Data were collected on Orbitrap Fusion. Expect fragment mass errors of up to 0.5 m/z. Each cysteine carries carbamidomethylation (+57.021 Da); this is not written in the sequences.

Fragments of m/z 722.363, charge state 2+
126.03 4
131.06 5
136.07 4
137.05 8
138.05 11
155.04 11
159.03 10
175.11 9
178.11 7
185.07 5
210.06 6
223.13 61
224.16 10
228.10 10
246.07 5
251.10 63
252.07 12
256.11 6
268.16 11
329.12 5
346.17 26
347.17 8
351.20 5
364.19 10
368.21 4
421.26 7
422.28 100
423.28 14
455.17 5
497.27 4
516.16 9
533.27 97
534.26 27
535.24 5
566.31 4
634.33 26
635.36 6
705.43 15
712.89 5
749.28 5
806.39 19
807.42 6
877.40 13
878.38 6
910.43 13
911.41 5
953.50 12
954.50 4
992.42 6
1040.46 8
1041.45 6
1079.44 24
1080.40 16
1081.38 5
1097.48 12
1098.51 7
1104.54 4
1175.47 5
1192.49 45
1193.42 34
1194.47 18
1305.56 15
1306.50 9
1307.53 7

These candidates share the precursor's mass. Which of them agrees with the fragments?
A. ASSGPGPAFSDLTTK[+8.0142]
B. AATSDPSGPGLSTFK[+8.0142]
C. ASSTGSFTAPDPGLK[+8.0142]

C

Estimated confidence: almost certain, 99%
Annotated peaks:
131.06	a(2)
137.05	y(1)-H2O
138.05	y(1)-NH3
155.04	y(1)
159.03	b(2)
228.10	b(3)-H2O
246.07	b(3)
251.10	y(2)-NH3
268.16	y(2)
329.12	b(4)-H2O
422.28	y(4)
423.28	y(4) isotope
634.33	y(6)
635.36	y(6) isotope
705.43	y(7)
806.39	y(8)
807.42	y(8) isotope
953.50	y(9)
954.50	y(9) isotope
1040.46	y(10)
1041.45	y(10) isotope
1079.44	y(11)-H2O
1080.40	y(11)-H2O isotope
1097.48	y(11)
1098.51	y(11) isotope